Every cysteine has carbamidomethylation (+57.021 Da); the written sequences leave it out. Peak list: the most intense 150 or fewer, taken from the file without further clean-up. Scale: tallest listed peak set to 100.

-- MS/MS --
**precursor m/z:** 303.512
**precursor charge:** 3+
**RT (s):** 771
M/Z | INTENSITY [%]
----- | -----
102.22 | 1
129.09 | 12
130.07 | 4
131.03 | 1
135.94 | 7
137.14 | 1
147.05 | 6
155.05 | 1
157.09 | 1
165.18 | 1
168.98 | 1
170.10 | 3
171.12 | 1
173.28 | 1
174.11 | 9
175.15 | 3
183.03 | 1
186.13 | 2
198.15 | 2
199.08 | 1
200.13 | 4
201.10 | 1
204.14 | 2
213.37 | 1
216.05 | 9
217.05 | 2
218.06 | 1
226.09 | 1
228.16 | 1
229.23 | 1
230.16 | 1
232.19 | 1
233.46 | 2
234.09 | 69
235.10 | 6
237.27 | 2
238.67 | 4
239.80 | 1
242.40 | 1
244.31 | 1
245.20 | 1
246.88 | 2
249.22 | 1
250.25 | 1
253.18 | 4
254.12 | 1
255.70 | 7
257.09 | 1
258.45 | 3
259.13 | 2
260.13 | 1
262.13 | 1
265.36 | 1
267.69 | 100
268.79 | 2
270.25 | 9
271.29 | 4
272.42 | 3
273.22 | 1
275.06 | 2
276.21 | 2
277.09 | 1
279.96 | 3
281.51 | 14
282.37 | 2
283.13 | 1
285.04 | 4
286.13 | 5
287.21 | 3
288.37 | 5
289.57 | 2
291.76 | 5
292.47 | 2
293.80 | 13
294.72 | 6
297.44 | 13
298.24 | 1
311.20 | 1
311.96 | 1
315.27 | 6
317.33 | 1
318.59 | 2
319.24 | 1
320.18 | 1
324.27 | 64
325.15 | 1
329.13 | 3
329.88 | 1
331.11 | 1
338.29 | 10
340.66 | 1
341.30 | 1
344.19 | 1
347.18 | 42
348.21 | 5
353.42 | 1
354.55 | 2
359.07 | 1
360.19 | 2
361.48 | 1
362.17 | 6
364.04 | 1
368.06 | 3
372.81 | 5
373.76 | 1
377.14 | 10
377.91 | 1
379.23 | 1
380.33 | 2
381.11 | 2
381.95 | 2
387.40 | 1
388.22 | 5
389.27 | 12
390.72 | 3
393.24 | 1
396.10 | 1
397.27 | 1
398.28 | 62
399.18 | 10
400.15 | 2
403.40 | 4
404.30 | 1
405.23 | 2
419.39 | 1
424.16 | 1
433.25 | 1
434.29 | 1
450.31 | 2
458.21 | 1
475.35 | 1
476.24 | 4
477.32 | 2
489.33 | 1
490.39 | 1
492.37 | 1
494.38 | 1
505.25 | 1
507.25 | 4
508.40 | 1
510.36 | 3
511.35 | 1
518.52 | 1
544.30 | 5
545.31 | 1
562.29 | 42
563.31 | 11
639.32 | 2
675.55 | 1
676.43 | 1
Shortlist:
* IREYISK (confidence 99%)
Molecular formula: C41H69N11O12; Theoretical neutral mass: 907.5127 Da; Backbone bonds with an ion: 6 of 6; Order taken from the database: none
Labelled peaks: 129.09 = y1-H2O; 135.94 = Y immonium; 147.05 = y1; 174.11 = y3^2; 216.05 = y2-H2O; 234.09 = y2; 255.70 = y4^2; 270.25 = b2; 281.51 = b4^2; 297.44 = parent-H2O^3; 338.29 = b5^2; 347.18 = y3; 389.27 = y6-H2O^2; 398.28 = y6^2; 562.29 = b4; 563.31 = b4 isotope

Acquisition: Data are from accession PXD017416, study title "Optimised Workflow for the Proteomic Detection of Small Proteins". Organism of origin: Bacillus subtilis subsp. subtilis str. 168. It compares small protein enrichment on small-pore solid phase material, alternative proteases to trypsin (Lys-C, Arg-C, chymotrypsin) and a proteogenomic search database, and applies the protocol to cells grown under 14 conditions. Recorded for this sample: strain: 168 trp+; material: cells (intracellular proteins); extract: Lys-C digest; method: LTQ Orbitrap Elite, CID. Digestion was done with trypsin. Peptides were fragmented with CID. Fragment masses are of low resolution, good to about 0.5 m/z.